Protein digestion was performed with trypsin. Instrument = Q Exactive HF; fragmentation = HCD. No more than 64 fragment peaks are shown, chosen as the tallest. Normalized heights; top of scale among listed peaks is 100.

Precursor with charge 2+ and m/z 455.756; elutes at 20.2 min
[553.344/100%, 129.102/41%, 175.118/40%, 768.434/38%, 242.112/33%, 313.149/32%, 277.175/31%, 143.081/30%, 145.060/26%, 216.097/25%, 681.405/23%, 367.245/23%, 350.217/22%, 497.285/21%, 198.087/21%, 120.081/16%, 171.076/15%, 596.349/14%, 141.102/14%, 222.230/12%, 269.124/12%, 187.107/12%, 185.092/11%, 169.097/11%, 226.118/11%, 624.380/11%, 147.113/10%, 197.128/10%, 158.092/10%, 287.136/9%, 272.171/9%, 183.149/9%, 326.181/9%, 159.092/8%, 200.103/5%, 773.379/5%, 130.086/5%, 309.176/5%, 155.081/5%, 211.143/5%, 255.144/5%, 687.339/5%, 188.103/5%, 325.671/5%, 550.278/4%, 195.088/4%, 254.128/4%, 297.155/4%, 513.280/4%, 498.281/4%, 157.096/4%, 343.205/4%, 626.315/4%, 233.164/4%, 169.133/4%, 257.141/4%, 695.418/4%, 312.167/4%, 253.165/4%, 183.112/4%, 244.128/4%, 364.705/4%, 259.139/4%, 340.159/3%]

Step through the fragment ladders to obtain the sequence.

The precursor ion (m/z 455.756, charge 2+) has a neutral mass of 909.497 Da.

Beginning at water plus a proton (19.018), read the y ions from the C-terminus:
y2 187.107: +168.089 = a gap, perhaps A + P
y3 343.205: +156.098 = R
y5 553.344: +210.139 = a gap, perhaps L/I + P
y6 624.380: +71.036 = A
y7 681.405: +57.025 = G
y8 768.434: +87.029 = S
What remains between the final y ion and the whole peptide (MH+)? 142.07 = a mass that would fit A + A

b ions read from the N-terminal end; the starting point is a proton (1.007):
b2 143.081: +142.074 = a mass that would fit A + A
b4 287.136: +144.055 = a gap, perhaps G + S

Reading, N- to C-terminus: <gap 142.074>SGA<gap 210.139>R<gap 168.089> (unresolved stretches are given as masses).

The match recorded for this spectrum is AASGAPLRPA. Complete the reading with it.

Gap 142.074 -> AA (142.074)
Gap 210.139 -> PL (210.137)
Gap 168.089 -> PA (168.090)
The peptide's calculated mass is 909.503 Da.

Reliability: secure
Ions assigned: 553.344 [y5] | 768.434 [y8] | 313.149 [internal SGAP] | 277.175 [y5 2+] | 143.081 [b2] | 216.097 [internal ASG] | 681.405 [y7] | 367.245 [internal PLR] | 198.087 [internal ASG-H2O] | 269.124 [b4-H2O] | 187.107 [y2] | 169.097 [y2-H2O] | 226.118 [internal GAP] | 624.380 [y6] | 287.136 [b4] | 326.181 [y3-NH3] | 343.205 [y3] | 259.139 [a4] | 340.159 [b5-H2O]